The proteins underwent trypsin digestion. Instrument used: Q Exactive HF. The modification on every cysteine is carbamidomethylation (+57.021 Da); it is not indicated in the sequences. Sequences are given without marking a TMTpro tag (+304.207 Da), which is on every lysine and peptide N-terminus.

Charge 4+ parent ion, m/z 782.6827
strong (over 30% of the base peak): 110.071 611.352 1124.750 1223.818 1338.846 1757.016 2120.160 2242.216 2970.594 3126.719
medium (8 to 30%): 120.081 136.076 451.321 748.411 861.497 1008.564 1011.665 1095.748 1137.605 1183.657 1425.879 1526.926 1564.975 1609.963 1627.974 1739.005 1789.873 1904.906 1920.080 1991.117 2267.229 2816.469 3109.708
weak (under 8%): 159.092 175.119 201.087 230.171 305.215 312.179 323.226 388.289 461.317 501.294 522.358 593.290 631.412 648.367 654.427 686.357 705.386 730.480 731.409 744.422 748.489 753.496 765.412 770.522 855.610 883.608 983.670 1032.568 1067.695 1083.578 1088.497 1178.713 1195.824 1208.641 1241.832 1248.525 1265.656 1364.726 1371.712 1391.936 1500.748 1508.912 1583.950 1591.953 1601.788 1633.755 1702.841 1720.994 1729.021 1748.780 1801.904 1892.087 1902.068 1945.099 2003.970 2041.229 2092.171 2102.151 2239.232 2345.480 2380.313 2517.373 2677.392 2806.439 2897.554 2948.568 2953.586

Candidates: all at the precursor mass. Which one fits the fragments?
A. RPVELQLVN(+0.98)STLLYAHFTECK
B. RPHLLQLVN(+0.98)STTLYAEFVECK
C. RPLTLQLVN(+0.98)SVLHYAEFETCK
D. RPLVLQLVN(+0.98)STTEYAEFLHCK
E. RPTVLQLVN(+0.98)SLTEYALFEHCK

Choice D (RPLVLQLVN(+0.98)STTEYAEFLHCK).

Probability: 99%
Peak labels:
110.071 imm(H)
120.081 imm(F)
136.076 imm(Y)
201.087 internal AE
305.215 cleaved tag
451.321 y1
461.317 b1
611.352 y2
654.427 b3-NH3
686.357 y8++
748.411 y3
753.496 b4-NH3
770.522 b4
855.610 a5
861.497 y4
883.608 b5
983.670 a6
1008.564 y5
1011.665 b6
1124.750 b7
1137.605 y6
1195.824 a8
1208.641 y7
1223.818 b8
1338.846 b9
1371.712 y8
1425.879 b10
1500.748 y9
1508.912 b11-H2O
1526.926 b11
1601.788 y10
1609.963 b12-H2O
1627.974 b12
1702.841 y11
1729.021 a13
1739.005 b13-H2O
1757.016 b13
1789.873 y12
1892.087 a14
1902.068 b14-H2O
1904.906 y13
1920.080 b14
1991.117 b15
2003.970 y14
2092.171 a16
2102.151 b16-H2O
2120.160 b16
2239.232 a17
2267.229 b17
2380.313 b18
2517.373 b19
2677.392 b20